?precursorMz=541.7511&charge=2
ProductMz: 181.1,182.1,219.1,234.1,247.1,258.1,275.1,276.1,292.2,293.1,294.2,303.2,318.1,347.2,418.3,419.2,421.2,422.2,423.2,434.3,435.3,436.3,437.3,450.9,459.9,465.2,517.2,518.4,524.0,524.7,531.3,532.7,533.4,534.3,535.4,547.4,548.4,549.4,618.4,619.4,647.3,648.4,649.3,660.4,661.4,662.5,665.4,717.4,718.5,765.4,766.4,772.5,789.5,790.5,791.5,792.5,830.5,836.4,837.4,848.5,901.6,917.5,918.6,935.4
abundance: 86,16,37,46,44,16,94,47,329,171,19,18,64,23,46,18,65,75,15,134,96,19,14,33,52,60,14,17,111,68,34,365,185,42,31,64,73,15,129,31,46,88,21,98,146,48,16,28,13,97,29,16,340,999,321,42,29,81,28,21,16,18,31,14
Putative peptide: DMAFSIDQR (confidence 0.99)
Modified residues: none
Monoisotopic mass: 1081.4862 Da
Precursor mass error: +1.3 ppm
Bonds covered: 6 of 8
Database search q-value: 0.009
Fragment assignments: 303.2 (y2); 418.3 (y3); 531.3 (y4); 618.4 (y5); 765.4 (y6); 836.4 (y7); 247.1 (b2); 318.1 (b3); 465.2 (b4); 647.3 (b6-18); 219.1 (a2); 532.7 (precursor-18^2); 419.2 (y3 13C); 619.4 (y5 13C); 766.4 (y6 13C); 837.4 (y7 13C)

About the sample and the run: The peptide ions were fragmented by CID; the mass spectrometer was Orbitrap Fusion ETD. Fragments were measured at unit resolution, so match them within 0.5 m/z. Source: synthetic peptides.